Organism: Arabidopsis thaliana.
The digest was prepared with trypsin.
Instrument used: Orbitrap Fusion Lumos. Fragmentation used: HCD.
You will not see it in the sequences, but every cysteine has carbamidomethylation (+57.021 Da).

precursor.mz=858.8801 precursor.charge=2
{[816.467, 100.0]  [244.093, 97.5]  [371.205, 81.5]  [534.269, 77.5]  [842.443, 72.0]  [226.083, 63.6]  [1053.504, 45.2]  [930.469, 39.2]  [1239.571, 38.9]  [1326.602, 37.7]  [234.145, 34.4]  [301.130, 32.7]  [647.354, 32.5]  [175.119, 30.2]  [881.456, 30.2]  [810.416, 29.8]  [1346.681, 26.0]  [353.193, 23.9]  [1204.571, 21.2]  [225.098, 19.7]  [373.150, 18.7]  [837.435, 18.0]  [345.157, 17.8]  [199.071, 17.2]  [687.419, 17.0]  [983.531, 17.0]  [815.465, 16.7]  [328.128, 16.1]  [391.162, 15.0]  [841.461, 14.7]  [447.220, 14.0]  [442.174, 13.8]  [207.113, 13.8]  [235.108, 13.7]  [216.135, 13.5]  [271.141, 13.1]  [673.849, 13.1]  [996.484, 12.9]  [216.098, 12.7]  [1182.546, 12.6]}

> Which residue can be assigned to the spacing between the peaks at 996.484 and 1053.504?
The distance between the peaks is 57.020, which fits the residue mass of glycine (G), 57.021.

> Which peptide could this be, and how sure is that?
ENFSGEGDAYIYHSK [secure, 99%]

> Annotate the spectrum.
b2: 244.09
y3: 371.21
y4: 534.27
b2-H2O: 226.08
y9: 1053.50
y11: 1239.57
y12: 1326.60
y2: 234.15
int. YH: 301.13
y5: 647.35
y7: 881.46
y6: 810.42
y3-H2O: 353.19
int. HS: 225.10
b3-H2O: 373.15
b3: 391.16
int. FS-CO: 207.11
int. FS: 235.11
y2-H2O: 216.14
y8: 996.48
a2: 216.10
y10: 1182.55

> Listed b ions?
b2 and b3.

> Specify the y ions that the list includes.
y2, y3, y4, y5, y6, y7, y8, y9, y10, y11 and y12.

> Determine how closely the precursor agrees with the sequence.
The computed m/z is 858.8786; the error is therefore +1.7 ppm.

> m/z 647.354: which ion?
The peak at m/z 647.354 comes from y5, that is, the last 5 residues (IYHSK), charge 1+.